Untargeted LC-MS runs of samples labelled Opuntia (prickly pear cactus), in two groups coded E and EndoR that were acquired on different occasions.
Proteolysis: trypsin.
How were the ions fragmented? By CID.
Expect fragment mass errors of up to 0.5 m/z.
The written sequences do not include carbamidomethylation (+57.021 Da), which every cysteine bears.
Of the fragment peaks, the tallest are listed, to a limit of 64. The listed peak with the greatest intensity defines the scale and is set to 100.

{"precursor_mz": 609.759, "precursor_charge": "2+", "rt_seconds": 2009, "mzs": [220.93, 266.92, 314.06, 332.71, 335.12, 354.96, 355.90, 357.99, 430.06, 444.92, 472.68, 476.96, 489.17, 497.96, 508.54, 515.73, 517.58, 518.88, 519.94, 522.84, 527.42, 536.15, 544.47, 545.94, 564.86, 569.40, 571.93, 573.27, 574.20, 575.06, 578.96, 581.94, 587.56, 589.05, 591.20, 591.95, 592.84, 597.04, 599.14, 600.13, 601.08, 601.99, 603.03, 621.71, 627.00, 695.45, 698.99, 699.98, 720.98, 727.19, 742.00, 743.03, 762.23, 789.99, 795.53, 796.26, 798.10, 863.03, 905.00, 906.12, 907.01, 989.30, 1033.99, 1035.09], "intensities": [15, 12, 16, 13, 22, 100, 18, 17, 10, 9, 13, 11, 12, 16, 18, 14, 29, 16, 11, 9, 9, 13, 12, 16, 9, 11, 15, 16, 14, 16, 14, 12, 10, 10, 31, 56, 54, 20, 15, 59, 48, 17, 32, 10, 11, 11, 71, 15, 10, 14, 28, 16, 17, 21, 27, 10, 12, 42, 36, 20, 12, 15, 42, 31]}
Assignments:
ion	m/z
y3	497.96
y4	627.00
y5	742.00
y6	905.00
y7	1033.99
y7 2+	517.58
b4	476.96
b5	591.95
b6	720.98
b3 or y4 2+	314.06
y5 M+1	743.03
y6 M+1	906.12
y7 M+1	1035.09
Proposed peptide: AIEYDEYCR [very high, 99%]
Mods: only the fixed ones; Monoisotopic mass: 1217.5023 Da; Share of listed intensity explained: 24%; Backbone bonds with an ion: 5 of 8; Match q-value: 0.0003; Neutral mass: 1217.503 Da; Order taken from the database: A1-I2, Y7-R9